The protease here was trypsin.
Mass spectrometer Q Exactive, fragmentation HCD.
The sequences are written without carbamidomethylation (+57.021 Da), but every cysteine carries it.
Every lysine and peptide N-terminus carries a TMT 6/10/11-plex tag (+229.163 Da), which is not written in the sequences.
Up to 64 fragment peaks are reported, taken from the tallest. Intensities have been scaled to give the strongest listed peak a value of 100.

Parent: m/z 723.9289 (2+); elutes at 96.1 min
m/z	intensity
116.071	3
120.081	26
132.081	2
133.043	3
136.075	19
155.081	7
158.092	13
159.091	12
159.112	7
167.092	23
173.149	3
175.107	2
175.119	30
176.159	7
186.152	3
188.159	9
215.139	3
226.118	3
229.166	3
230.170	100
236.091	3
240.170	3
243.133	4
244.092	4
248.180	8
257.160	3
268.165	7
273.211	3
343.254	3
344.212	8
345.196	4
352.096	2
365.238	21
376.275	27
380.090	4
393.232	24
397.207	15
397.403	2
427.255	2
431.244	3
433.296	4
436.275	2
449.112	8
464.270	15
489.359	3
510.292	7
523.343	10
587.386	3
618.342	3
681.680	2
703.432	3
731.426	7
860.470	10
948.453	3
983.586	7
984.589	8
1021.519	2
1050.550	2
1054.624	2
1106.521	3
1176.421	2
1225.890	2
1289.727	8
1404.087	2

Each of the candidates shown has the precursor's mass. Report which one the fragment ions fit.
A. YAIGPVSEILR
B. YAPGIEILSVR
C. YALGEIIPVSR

B
In terms of matched b and y ions, the counts are 6 for A, 9 for B and 5 for C.

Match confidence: 99%
Marked peaks:
  175.119 y1
  587.386 y5
  983.586 y9
  1054.624 y10
  393.232 b1
  464.270 b2
  618.342 b4
  731.426 b5
  860.470 b6
  158.092 y1-NH3
  257.160 y2-NH3
  365.238 a1
  436.275 a2
  703.432 a5
  226.118 internal APG
  268.165 internal PGI
  397.207 internal PGIE
  510.292 internal PGIEI
  136.075 imm(Y)
  230.170 intact tag
  984.589 y9 13C